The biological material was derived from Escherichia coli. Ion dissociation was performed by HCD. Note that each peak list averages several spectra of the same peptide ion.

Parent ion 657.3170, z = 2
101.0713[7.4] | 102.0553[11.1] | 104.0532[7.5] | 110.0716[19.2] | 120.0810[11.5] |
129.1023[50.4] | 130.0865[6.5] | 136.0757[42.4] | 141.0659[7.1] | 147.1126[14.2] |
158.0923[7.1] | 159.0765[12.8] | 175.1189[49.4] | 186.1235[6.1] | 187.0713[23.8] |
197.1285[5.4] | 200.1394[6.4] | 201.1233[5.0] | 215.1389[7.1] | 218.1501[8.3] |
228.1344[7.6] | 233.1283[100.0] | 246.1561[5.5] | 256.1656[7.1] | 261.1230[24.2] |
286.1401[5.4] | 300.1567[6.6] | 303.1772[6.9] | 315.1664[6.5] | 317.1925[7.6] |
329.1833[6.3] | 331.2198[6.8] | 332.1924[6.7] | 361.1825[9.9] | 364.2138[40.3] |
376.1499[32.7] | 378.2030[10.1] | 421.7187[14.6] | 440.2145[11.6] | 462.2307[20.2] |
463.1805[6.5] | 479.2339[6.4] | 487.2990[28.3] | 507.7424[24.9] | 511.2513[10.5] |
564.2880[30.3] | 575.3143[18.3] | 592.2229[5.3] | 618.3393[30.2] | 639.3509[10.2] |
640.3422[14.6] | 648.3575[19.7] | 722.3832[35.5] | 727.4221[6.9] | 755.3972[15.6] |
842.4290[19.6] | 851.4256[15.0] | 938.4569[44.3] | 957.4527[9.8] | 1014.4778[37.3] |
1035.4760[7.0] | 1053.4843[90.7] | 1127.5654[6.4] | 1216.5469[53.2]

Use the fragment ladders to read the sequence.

Neutral mass 1312.619 Da (precursor m/z 657.3170, 2+).

Series: y; read from: C-terminus; start: water plus a proton (19.018):
y1 175.1189: +156.1011 = R
y2 246.1561: +71.0372 = A
y3 317.1925: +71.0364 = A
y5 487.2990: +170.1065 = a gap consistent with A + V, or G + L/I
y6 618.3393: +131.0403 = M
y7 755.3972: +137.0579 = H
y8 842.4290: +87.0318 = S
y9 957.4527: +115.0237 = D
y10 1014.4778: +57.0251 = G
y11 1127.5654: +113.0876 = L/I
From the last y ion to the intact peptide (MH+): 186.06 = a gap consistent with W, or A + D, or E + G

The b series is read from the N-terminus and starts from a proton (1.007):
b? 187.0713: +186.0640 = a gap consistent with W, or A + D, or E + G
b? 300.1567: +113.0854 = L/I

The steps fix [gap 186.0640]LGDSHM[gap 170.1065]AAR, where a mass stands for residues that they leave open. L is written for L/I.

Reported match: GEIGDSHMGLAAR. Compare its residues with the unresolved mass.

- GE: calculated 186.064, observed 186.0640
- GL: calculated 170.106, observed 170.1065
The whole peptide comes to 1312.619 Da, against 1312.619 measured.

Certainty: 99%
Explained peaks:
ion	m/z
y1	175.1189
y10	1014.4778
y11++	564.2880
y6	618.3393
y5	487.2990
y10++	507.7424
b2	187.0713
y8	842.4290
imm H	110.0716
y7	755.3972
y8++	421.7187
a2	159.0765
imm E	102.0553
y7++	378.2030
y9	957.4527
y3	317.1925
imm M	104.0532
y1-NH3	158.0923
int. LAA	256.1656
b3	300.1567
y11	1127.5654
y9++	479.2339
y2	246.1561
int. IGD	286.1401